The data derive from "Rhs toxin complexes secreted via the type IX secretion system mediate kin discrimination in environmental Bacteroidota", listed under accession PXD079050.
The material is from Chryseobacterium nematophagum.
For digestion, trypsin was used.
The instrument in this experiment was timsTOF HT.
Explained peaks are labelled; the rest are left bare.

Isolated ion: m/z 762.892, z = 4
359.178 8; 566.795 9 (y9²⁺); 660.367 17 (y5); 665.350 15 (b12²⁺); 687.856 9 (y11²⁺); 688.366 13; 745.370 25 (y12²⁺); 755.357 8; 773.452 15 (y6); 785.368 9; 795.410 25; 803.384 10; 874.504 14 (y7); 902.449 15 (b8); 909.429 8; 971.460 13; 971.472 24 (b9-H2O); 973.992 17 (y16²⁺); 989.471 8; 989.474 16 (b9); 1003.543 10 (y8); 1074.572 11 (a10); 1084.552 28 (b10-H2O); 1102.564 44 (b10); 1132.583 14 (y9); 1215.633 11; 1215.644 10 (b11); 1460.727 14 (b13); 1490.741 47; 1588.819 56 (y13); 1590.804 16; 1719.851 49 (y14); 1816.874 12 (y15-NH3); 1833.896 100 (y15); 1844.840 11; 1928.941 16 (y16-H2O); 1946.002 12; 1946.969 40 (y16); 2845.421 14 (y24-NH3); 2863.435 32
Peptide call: SVLDKETESLLNMVDLEEETIEEVKR
How sure: near certain
Modified residues: none | Formula: C129H218N32O50S | Calculated mass: 3047.5220 Da | Share of listed intensity explained: 72% | Backbone bonds with an ion: 13 of 25 | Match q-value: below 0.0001 | Source protein: Transcription termination/antitermination protein NusA (nusA, A0A3M7LHM1) | Residues: 378-403 | Organism: Chryseobacterium nematophagum